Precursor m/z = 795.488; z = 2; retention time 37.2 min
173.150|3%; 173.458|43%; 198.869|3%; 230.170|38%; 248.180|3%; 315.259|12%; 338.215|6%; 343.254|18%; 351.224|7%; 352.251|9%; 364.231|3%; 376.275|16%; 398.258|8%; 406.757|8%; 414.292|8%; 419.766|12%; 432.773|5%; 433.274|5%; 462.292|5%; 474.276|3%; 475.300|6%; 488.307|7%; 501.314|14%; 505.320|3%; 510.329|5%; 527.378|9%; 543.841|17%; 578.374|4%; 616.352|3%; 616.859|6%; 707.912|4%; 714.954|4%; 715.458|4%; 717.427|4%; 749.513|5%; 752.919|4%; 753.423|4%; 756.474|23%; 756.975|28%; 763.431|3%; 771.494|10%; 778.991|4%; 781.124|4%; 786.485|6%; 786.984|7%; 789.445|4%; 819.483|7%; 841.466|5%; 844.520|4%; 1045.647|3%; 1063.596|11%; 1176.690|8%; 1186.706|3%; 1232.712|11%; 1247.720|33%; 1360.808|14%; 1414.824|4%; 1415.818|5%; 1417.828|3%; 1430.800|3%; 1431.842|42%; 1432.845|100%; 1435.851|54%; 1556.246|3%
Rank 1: [+229.1629]-IAIYELLFK[+229.1629] with a sodium ion in place of a proton (+21.982 Da); the site is not settled
P(correct): 90%
Protein's organism: Homo sapiens
Fragment annotation: [(376.275, "y(1) +K[+229.1629]"), (749.513, "y(4) +LLF"), (1063.596, "y(6) +YE[+21.9819]"), (1176.690, "y(7) +I"), (1247.720, "y(8) +A"), (343.254, "b(1) +[+229.1629]-I"), (414.292, "b(2) +A"), (527.378, "b(3) +I"), (841.466, "b(5) +YE[+21.9819]"), (315.259, "a(1)"), (786.485, "parent-H2O²⁺"), (786.984, "parent-NH3²⁺"), (230.170, "tag ion")]

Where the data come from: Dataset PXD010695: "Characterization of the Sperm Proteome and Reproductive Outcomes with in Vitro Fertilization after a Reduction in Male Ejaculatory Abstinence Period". Sample organism: Homo sapiens. Sample conditions: material: sperm from semen; clinical group: normal. The protein sample was treated with trypsin for digestion. Instrument: Orbitrap Fusion, HCD.